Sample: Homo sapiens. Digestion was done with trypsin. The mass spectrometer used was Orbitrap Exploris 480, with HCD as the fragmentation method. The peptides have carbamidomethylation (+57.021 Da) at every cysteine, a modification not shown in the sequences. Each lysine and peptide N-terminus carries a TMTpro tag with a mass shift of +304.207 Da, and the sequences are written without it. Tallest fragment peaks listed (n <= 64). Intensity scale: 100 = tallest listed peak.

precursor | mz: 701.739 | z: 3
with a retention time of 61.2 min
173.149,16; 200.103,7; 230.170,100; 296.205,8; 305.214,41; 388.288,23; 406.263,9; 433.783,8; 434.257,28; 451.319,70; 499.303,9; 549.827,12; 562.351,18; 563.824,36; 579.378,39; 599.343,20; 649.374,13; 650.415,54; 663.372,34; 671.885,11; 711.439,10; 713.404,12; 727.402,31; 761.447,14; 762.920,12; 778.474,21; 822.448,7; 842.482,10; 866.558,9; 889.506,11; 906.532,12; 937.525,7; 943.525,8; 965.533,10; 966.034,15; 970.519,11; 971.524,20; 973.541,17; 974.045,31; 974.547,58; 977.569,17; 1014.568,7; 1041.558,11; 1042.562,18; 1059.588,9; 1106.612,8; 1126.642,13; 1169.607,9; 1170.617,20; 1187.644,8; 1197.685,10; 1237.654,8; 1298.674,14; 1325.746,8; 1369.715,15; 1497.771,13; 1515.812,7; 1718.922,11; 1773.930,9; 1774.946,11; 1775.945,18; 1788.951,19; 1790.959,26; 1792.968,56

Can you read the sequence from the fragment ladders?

The precursor has m/z 701.739 and charge 3+, which gives a neutral mass of 2102.195 Da.

The y series is read from the C-terminus and starts from water plus a proton (19.018):
y1 451.319: +432.301 = K(+304.21)
y2 579.378: +128.059 = Q
y3 650.415: +71.037 = A
y4 778.474: +128.059 = Q
y5 906.532: +128.058 = Q
y6 977.569: +71.037 = A
y7 1106.612: +129.043 = E
y8 1237.654: +131.042 = M
From: last y ion; to: whole peptide (MH+); difference: 865.55 = a gap consistent with E + K(+304.21), after taking off the terminal +304.21

b series (read from the N-terminus; start 1.007, a proton):
b1 434.257: +433.250 = E with the terminal +304.21
b2 866.558: +432.301 = K(+304.21)
b4 1126.642: +260.084 = a gap consistent with E + M
b5 1197.685: +71.043 = A
b6 1325.746: +128.061 = Q

The spectrum is assigned to EKMEAQQAQK, calculated mass 2102.198 Da.

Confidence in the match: 99%
Ions assigned: 451.319 -> y1 | 579.378 -> y2 | 650.415 -> y3 | 778.474 -> y4 | 906.532 -> y5 | 977.569 -> y6 | 1106.612 -> y7 | 1237.654 -> y8 | 434.257 -> b1 | 866.558 -> b2 | 433.783 -> b2^2 | 499.303 -> b3^2 | 1126.642 -> b4 | 563.824 -> b4^2 | 1197.685 -> b5 | 599.343 -> b5^2 | 1325.746 -> b6 | 663.372 -> b6^2 | 727.402 -> b7^2 | 762.920 -> b8^2 | 562.351 -> y2-NH3 | 761.447 -> y4-NH3 | 889.506 -> y5-NH3 | 406.263 -> a1 | 200.103 -> internal AQ | 305.214 -> cleaved tag